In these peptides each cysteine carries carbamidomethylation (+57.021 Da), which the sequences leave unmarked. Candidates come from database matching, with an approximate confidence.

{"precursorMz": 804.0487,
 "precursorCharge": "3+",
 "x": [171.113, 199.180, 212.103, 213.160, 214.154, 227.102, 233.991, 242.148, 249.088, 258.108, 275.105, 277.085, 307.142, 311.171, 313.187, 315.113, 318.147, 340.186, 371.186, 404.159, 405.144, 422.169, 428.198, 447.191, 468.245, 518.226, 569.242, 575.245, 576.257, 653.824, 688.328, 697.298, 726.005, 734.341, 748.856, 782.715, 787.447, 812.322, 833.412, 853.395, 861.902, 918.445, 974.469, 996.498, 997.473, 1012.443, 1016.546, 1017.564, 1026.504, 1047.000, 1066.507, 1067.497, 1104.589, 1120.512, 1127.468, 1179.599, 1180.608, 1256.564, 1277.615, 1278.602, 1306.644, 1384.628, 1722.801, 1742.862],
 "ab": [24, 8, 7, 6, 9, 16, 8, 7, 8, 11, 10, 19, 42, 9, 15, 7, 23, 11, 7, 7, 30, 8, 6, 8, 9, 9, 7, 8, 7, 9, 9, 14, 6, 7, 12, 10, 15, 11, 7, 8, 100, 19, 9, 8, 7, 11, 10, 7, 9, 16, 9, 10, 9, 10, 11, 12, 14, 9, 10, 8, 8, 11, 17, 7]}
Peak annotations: b2 (171.11), internal-QI-CO (214.15), internal-PE (227.10), internal-QI (242.15), internal-M[Oxidation]E-CO (249.09), internal-EQ (258.11), internal-M[Oxidation]E (277.09), y2 (307.14), b3 (318.15), internal-IPE (340.19), internal-EQI (371.19), y3-H2O (404.16), y3-NH3 (405.14), y3 (422.17), b4 (447.19), internal-EQIP (468.25), internal-M[Oxidation]EQI (518.23), y4 (569.24), b5 (575.25), b6 (688.33), y5 (697.30), y12++ (748.86), prec-CH4SO+++ (782.72), y6 (812.32), y14-NH3++ (853.40), y14++ (861.90), y15++ (918.45), y8 (1012.44), y17++ (1047.00), y18++ (1120.51), y9 (1127.47), y14 (1722.80)
Possible identities:
1. AVM[Oxidation]EQIPEIQKDSLDQFDCK: firm
Modified residues: oxidation on M3; Protein: Exportin-5 (XPO5, Q9HAV4); Protein positions: 1113-1132; Protein's organism: Homo sapiens; Measured neutral mass: 2409.124 Da

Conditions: Organism: Homo sapiens. Data were collected on Q Exactive.